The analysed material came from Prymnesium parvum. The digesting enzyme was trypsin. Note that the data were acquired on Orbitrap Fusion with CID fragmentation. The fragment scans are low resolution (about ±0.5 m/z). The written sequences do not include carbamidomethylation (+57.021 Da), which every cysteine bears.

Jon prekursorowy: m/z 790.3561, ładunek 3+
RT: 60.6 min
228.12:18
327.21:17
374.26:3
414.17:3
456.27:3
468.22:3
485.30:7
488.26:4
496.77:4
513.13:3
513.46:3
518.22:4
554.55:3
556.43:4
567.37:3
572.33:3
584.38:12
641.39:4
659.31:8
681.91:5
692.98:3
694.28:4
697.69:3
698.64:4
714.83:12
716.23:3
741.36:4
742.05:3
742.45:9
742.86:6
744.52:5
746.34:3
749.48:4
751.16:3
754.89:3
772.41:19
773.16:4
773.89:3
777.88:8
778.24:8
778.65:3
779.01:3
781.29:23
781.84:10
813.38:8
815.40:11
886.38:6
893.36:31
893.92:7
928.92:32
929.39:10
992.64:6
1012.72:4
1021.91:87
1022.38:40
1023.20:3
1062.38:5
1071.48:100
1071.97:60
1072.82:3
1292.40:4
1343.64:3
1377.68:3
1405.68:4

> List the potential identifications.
{"VQVWACAASDSSDPVHGNANQR": 0.99}

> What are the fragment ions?
  228.12 b2
  327.21 b3
  485.30 a4
  488.26 y4
  496.77 y9++
  567.37 b5-NH3
  584.38 b5
  659.31 y6
  714.83 y20+++
  742.45 y14++
  777.88 y15++
  813.38 y16++
  815.40 b7
  886.38 b8
  893.36 y17++
  928.92 y18++
  992.64 y9
  1021.91 y19++
  1071.48 y20++
  1377.68 b13

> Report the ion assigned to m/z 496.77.
The peak at m/z 496.77 belongs to y9++, i.e. the last 9 residues (PVHGNANQR), charge 2+.

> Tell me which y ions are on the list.
y4, y6, y9, y14, y15, y16, y17, y18, y19 and y20.

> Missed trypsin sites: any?
No.